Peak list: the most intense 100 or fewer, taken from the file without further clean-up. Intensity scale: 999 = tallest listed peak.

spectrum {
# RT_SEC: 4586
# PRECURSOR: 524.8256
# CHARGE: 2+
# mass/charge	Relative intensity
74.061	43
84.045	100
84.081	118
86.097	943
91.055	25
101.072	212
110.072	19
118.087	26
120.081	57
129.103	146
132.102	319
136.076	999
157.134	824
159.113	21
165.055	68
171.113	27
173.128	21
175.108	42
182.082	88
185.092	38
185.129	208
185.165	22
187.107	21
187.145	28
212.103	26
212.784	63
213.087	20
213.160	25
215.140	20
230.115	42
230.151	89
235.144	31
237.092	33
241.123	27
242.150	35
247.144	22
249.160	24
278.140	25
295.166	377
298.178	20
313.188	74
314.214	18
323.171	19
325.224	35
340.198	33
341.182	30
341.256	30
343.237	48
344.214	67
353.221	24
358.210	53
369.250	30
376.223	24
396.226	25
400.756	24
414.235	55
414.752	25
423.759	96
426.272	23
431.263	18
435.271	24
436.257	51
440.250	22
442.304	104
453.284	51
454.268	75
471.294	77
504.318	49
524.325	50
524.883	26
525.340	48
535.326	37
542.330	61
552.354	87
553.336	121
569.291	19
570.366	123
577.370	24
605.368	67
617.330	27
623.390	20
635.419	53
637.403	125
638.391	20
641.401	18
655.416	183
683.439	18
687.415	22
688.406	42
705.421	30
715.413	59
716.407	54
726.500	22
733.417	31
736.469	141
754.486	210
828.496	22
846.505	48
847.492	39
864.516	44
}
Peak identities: 132.102 -> y(1) +L, 295.166 -> y(2) +Y, 635.419 -> y(5) +KLV, 736.469 -> y(6) +T, 864.516 -> y(7) +Q, 185.129 -> b(2) +AL, 313.188 -> b(3) +Q, 414.235 -> b(4) +T, 542.330 -> b(5) +K, 655.416 -> b(6) +L, 754.486 -> b(7) +V, 376.223 -> y(3)-H2O, 846.505 -> y(7)-H2O, 847.492 -> y(7)-NH3, 423.759 -> y(7)-H2O^2, 396.226 -> b(4)-H2O, 637.403 -> b(6)-H2O, 638.391 -> b(6)-NH3, 157.134 -> a(2), 185.165 -> internal LV-CO, 212.103 -> internal QT-H2O, 213.160 -> internal LV, 230.115 -> internal QT, 230.151 -> internal TK, 242.150 -> internal LQ, 325.224 -> internal TKL-H2O, 340.198 -> internal QTK-H2O, 341.256 -> internal KLV, 343.237 -> internal TKL, 358.210 -> internal QTK, 442.304 -> internal TKLV, 471.294 -> internal LQTK, 504.318 -> internal KLVY, 74.061 -> immonium T, 84.045 -> immonium Q-NH3, 84.081 -> immonium K-NH3, 86.097 -> immonium L/I, 101.072 -> immonium Q, 136.076 -> immonium Y
Peptide candidates:
- ALQTKLVYL - confident, 99%
Formula: C50H85N11O13
Calculated monoisotopic mass: 1047.6328 Da
Matched intensity: 72%
Protein: Plexin-C1 (PLXNC1, O60486)
Location: 1094-1102
Species: Homo sapiens
Neutral mass: 1047.637 Da
Order not fixed by the main ion series: A1-L2

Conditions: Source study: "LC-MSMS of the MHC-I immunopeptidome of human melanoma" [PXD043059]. The sample under study is from Homo sapiens. No enzymatic digestion preceded the measurement of these peptides. Instrument of acquisition: orbitrap.